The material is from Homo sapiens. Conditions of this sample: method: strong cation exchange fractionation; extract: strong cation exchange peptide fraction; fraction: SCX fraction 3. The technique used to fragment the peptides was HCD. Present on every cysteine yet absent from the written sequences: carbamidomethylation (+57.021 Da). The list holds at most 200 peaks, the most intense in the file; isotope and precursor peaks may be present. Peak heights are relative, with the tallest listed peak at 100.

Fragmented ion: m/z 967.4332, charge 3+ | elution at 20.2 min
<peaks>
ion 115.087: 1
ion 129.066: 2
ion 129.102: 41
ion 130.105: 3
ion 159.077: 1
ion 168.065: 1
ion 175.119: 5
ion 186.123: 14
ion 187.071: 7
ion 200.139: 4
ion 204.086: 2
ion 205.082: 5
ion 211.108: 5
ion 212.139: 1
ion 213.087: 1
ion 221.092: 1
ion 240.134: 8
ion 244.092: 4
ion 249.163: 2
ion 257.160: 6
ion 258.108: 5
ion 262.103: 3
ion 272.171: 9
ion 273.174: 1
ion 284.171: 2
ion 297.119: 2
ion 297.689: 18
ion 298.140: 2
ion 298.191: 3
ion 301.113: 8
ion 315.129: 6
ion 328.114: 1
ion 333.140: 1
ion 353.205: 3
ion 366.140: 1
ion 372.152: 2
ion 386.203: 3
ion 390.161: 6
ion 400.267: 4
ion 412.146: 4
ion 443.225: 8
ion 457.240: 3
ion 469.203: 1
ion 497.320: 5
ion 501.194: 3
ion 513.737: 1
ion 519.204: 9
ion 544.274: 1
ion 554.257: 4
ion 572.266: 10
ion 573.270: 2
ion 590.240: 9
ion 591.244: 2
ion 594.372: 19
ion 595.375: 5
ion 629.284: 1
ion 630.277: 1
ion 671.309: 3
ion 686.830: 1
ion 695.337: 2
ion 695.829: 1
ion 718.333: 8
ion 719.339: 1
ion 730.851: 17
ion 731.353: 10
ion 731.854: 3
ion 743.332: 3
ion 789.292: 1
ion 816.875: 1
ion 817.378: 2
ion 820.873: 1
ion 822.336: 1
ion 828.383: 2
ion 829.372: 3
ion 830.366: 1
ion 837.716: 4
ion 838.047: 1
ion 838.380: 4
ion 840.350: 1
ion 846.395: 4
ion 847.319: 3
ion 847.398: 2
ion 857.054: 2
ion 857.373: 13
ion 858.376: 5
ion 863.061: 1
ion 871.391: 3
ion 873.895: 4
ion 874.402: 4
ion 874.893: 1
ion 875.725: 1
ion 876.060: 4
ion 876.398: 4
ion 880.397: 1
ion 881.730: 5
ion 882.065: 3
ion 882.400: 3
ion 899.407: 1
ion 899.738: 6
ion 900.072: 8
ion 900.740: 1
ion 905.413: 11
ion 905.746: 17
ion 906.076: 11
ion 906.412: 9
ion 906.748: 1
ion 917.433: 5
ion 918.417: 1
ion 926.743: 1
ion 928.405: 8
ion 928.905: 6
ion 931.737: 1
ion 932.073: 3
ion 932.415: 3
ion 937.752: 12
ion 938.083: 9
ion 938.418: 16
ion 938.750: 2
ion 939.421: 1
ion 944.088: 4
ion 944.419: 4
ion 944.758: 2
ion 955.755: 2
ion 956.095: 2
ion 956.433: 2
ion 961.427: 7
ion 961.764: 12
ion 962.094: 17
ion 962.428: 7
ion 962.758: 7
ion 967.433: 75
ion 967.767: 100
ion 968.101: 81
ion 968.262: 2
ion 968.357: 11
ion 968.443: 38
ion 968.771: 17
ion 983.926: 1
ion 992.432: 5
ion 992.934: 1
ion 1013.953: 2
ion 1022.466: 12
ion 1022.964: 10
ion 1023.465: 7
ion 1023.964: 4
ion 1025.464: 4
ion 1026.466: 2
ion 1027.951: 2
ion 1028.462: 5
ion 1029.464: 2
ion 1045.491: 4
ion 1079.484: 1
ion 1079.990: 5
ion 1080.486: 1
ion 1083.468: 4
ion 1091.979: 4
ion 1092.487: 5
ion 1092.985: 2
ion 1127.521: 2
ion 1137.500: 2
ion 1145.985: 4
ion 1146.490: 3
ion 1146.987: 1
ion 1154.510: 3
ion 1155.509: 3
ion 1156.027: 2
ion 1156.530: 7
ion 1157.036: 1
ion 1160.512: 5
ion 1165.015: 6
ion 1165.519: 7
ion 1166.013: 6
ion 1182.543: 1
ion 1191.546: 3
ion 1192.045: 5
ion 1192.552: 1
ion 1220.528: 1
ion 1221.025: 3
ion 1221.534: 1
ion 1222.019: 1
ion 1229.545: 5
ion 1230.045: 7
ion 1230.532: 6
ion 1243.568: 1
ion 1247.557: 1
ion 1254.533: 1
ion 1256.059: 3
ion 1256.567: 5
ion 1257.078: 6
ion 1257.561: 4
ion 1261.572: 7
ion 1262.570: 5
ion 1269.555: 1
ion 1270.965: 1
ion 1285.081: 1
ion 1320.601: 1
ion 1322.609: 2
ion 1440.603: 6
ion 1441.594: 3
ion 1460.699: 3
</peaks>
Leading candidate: ADAGKEGNNPAENGDAKTDQAQKAEGAGDA (99%)
Elemental formula: C114H182N38O51
Calculated mass: 2899.2816 Da
Precursor mass error: -1.3 ppm
Protein: Non-histone chromosomal protein HMG-17 (HMGN2, P05204)
Protein positions: 60-89
Taxon: Homo sapiens
Neutral mass: 2899.278 Da
Interpreted peaks: 967.767 = prec(3+) 13C, 968.101 = prec(3+) 13C2, 967.433 = prec(3+), 968.443 = prec(3+) 13C3, 730.851 = y15(2+), 962.094 = prec-H2O(3+) 13C2, 905.746 = y28(3+) 13C, 186.123 = int. GK, 857.373 = b9, 961.764 = prec-H2O(3+) 13C, 1022.466 = y21(2+), 905.413 = y28(3+), 906.076 = y28(3+) 13C2, 731.353 = y15(2+) 13C, 1022.964 = y21(2+) 13C, 572.266 = b6, 590.240 = y7, 519.204 = y6, 906.412 = y28(3+) 13C3, 718.333 = y8, 301.113 = int. EGN, 443.225 = b5, 928.405 = b19(2+), 1261.572 = y13, 1230.045 = y25(2+) 13C, 1165.519 = y24(2+) 13C, 962.428 = prec-H2O(3+) 13C3, 1023.465 = y21(2+) 13C2, 187.071 = b2, 961.427 = prec-H2O(3+), 1165.015 = y24(2+), 315.129 = b4, 1440.603 = b15, 1166.013 = y24(2+) 13C2, 390.161 = y5, 928.905 = b19(2+) 13C, 257.160 = int. QK, 1257.078 = b25(2+) 13C2, 1229.545 = y25(2+), 917.433 = y10, 1192.045 = b24(2+) 13C, 881.730 = y27(3+), 1262.570 = y13 13C, 258.108 = b3, 858.376 = b9 13C, 1160.512 = y12, 1028.462 = y11-NH3, 205.082 = y2, 1092.487 = b22(2+) 13C, 992.432 = b20(2+), 1256.567 = b25(2+) 13C, 554.257 = b6-H2O, 1045.491 = y11, 1023.964 = y21(2+) 13C3, 874.402 = y18(2+) 13C, 873.895 = y18(2+), 200.139 = int. AK, 1091.979 = b22(2+), 1025.464 = b11, 1083.468 = b22-NH3(2+), 846.395 = y9, 244.092 = y3-H2O, 262.103 = y3, 1154.510 = b12, 882.065 = y27(3+) 13C, 501.194 = y6-H2O, 743.332 = b8, 457.240 = int. QKAE, 882.400 = y27(3+) 13C2, 1256.059 = b25(2+), 1221.025 = y25-NH3(2+), 1191.546 = b24(2+), 829.372 = y9-NH3, 1460.699 = y15, 1155.509 = b12 13C, 731.854 = y15(2+) 13C2, 1441.594 = b15 13C, 386.203 = int. AGKE, 372.152 = y5-H2O, 297.119 = b4-H2O, 591.244 = y7 13C, 828.383 = y9-H2O, 1013.953 = y21-NH3(2+), 573.270 = b6 13C, 129.066 = int. AG, 1026.466 = b11 13C, 1156.027 = b23(2+), 695.337 = y14(2+), 817.378 = y17(2+) 13C, 298.140 = int. PAE, 847.398 = y9 13C, 1027.951 = b21(2+), 1029.464 = y11-NH3 13C, 1092.985 = b22(2+) 13C2, 1192.552 = b24(2+) 13C2, 816.875 = y17(2+), 992.934 = b20(2+) 13C, 719.339 = y8 13C, 840.350 = b9-NH3, 1079.484 = y22(2+), 983.926 = b20-NH3(2+), 1221.534 = y25-NH3(2+) 13C, 1220.528 = y25-H2O(2+), 333.140 = y4, 1182.543 = b24-H2O(2+), 469.203 = b10-NH3(2+), 1285.081 = y26-NH3(2+), 544.274 = a6, 1247.557 = b25-NH3(2+), 159.077 = a2, 629.284 = b7